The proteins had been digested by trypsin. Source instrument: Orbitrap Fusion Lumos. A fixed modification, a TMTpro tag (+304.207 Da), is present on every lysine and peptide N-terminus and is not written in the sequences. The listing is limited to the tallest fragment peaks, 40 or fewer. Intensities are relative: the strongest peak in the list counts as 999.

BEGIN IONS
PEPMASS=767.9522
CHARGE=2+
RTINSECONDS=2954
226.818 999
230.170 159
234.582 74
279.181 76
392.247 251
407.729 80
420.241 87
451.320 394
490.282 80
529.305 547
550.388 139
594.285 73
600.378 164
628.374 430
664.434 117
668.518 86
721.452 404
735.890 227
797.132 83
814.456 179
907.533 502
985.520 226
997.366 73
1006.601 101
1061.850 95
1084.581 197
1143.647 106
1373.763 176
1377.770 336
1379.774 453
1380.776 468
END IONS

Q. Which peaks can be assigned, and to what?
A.
451.320: y1
550.388: y2
664.434: y3
721.452: y4
907.533: y5
1006.601: y6
392.247: b1
529.305: b2
628.374: b3
814.456: b4
407.729: b4 2+
985.520: b6
1084.581: b7
600.378: a3

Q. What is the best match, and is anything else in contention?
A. {"SHVWGNVK": 0.99}